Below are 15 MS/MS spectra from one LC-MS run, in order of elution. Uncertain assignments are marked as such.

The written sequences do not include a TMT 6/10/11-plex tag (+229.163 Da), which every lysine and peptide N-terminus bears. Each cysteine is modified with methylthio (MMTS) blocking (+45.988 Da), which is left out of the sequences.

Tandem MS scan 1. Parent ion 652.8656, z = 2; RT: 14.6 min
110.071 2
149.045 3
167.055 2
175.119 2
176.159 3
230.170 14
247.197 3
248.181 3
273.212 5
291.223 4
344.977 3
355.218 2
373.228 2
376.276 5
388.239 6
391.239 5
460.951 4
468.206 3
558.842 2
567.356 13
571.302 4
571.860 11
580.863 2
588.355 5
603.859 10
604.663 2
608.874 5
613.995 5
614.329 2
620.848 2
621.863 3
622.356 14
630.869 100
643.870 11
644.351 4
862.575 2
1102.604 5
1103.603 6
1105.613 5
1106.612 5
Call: DTPAWEK
Assignment confidence: 30%
Not ruled out: n/a
Peak identities: 230.170 = intact tag; 643.870 = precursor-H2O^2+; 376.276 = y(1); 644.351 = precursor-NH3^2+; 614.329 = b(4)

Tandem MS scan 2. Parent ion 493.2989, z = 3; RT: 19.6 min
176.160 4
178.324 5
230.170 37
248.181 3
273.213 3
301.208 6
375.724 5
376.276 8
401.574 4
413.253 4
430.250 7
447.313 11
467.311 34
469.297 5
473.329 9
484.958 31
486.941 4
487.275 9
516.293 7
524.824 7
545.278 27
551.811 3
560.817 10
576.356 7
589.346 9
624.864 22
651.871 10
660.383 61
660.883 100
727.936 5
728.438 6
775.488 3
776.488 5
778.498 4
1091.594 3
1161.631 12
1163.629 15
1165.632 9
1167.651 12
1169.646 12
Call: AEDKEAK
Assignment confidence: 95%
Not ruled out: n/a
Theoretical neutral mass: 1476.8756 Da; Precursor mass error: -0.5 ppm
Peak identities: 230.170 = intact tag; 467.311 = y(4)^2+; 545.278 = b(3); 447.313 = y(2); 589.346 = y(6)^2+; 376.276 = y(1); 524.824 = y(5)^2+; 576.356 = y(3); 516.293 = b(5)^2+; 430.250 = b(2); 301.208 = b(1); 551.811 = b(6)^2+; 273.213 = a(1)

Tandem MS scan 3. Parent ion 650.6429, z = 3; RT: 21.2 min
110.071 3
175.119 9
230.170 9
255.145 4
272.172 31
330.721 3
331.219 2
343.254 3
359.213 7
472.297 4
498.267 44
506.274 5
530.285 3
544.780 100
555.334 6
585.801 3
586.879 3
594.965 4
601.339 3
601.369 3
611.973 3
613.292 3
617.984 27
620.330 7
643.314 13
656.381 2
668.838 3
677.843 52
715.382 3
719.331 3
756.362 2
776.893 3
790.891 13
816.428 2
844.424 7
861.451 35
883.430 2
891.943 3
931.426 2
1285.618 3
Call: no confident match

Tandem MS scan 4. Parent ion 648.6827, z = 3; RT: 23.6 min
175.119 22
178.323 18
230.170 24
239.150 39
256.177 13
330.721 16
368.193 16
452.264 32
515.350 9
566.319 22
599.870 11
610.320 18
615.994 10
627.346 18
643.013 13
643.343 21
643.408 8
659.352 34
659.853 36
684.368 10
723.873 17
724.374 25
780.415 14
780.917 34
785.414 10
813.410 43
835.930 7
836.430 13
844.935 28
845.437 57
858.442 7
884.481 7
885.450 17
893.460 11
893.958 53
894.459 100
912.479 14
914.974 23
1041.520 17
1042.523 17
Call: MRPARENASGERSPR at M+1
Assignment confidence: 25%
Not ruled out: n/a
Peak identities: 230.170 = intact tag; 175.119 = y(1); 836.430 = b(13)^2+

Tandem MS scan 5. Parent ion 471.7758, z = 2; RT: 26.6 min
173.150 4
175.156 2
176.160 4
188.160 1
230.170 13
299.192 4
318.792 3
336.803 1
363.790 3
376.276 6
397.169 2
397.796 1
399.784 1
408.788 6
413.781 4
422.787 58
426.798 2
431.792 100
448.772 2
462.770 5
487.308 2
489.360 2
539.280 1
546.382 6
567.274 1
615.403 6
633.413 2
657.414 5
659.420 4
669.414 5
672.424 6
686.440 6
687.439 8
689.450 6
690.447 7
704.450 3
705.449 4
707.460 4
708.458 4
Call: none found

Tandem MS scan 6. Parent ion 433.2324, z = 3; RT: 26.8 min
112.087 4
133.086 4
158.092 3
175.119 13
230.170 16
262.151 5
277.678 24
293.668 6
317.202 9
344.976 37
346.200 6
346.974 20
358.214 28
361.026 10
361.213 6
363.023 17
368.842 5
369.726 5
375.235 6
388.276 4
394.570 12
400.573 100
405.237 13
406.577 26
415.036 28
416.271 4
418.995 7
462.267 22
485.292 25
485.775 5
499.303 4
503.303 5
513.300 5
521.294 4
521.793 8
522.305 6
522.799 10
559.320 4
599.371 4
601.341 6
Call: SVS(ph)PRSLSR
Assignment confidence: 95%
Not ruled out: n/a
Theoretical neutral mass: 1296.6754 Da; Precursor mass error: -0.0 ppm
Peak identities: 400.573 = precursor-H3PO4^3+; 358.214 = y(6)^2+; 485.292 = b(3)-H3PO4; 462.267 = y(4); 230.170 = intact tag; 175.119 = y(1); 317.202 = b(1); 375.235 = y(3); 601.341 = y(5)-NH3; 513.300 = b(8)-H3PO4^2+; 262.151 = y(2); 369.726 = b(5)-H3PO4^2+; 416.271 = b(2); 112.087 = imm. R-NH3; 388.276 = a(2); 158.092 = y(1)-NH3

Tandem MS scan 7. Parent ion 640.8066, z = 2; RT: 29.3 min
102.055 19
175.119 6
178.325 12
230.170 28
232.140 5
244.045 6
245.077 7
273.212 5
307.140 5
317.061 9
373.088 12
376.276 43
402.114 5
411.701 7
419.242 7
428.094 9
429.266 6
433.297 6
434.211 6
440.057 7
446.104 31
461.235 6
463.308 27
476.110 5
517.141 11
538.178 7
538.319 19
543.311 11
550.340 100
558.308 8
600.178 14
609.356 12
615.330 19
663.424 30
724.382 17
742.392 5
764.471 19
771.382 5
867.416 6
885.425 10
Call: not identified

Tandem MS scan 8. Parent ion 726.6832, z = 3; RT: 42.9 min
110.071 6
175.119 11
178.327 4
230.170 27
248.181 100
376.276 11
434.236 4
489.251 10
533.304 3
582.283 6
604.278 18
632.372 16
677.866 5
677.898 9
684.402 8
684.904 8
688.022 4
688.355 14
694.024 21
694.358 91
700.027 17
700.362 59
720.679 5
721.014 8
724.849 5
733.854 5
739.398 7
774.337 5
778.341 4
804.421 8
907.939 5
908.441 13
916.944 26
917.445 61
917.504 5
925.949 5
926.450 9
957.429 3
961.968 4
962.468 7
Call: no peptide assigned

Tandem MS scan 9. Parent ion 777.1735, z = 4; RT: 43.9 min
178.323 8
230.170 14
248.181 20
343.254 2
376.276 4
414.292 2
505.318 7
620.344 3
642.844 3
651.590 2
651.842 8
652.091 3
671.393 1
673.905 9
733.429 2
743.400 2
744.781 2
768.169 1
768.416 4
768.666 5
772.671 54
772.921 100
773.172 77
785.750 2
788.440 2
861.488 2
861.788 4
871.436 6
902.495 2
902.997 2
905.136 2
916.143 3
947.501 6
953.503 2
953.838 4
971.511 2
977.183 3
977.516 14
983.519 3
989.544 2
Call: unassigned

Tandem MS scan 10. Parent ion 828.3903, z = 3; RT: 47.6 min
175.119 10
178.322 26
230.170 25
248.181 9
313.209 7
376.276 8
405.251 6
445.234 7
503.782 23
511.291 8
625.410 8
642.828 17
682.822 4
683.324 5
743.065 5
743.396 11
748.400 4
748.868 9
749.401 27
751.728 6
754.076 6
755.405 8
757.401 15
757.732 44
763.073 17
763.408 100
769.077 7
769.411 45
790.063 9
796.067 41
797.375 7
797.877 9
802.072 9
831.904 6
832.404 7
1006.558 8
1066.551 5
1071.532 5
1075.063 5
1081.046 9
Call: unknown

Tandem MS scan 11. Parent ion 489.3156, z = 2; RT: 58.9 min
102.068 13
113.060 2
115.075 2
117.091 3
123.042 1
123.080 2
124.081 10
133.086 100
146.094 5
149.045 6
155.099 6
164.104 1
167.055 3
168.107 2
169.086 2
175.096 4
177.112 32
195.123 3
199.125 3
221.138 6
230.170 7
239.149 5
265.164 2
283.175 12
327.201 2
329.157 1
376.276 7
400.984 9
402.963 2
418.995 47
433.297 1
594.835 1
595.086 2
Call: no reliable match

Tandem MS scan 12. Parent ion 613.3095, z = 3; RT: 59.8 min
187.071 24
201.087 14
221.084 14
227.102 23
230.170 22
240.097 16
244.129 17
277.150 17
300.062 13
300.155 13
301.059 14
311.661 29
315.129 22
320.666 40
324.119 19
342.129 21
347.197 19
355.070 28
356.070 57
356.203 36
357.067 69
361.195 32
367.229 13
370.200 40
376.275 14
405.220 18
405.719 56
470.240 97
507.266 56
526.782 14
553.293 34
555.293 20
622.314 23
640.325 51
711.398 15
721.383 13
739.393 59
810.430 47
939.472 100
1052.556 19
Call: no confident match

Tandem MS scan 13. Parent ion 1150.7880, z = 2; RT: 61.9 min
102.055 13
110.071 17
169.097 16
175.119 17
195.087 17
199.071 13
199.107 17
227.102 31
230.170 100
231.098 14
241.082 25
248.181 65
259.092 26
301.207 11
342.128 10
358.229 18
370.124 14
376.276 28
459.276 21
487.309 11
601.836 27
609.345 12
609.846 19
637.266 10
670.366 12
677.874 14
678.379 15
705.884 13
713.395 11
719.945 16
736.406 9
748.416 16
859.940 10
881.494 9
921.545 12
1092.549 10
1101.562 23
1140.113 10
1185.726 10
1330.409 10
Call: no confident match

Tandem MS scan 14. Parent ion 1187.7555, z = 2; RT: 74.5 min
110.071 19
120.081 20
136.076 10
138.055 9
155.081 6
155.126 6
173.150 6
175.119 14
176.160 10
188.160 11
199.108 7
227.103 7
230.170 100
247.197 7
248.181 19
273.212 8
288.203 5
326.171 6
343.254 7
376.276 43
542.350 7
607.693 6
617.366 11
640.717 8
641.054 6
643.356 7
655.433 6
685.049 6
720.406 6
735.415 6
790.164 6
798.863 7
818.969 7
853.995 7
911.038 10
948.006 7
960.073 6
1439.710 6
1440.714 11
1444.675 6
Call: unidentified

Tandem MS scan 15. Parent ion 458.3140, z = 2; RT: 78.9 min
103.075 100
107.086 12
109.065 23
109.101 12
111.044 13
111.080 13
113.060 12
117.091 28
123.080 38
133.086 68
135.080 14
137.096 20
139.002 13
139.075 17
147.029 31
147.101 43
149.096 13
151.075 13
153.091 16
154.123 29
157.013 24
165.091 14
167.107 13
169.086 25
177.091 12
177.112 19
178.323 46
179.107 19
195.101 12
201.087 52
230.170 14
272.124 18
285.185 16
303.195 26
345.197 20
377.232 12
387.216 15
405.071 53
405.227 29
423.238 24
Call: not identified

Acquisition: Sample origin: Mus musculus. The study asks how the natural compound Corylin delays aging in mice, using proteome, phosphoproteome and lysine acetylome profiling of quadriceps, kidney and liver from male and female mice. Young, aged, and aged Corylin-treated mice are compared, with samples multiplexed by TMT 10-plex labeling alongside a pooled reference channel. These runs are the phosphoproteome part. Conditions of this sample: strain: C57BL/6J; material: quadriceps muscle; extract: TiO2 phosphopeptide enrichment (acetyl-lysine flow-through); sex: male; mixed groups: young, aged, aged + Corylin, pooled reference. Protein digestion was performed with trypsin. For these measurements the instrument was Orbitrap Fusion Lumos.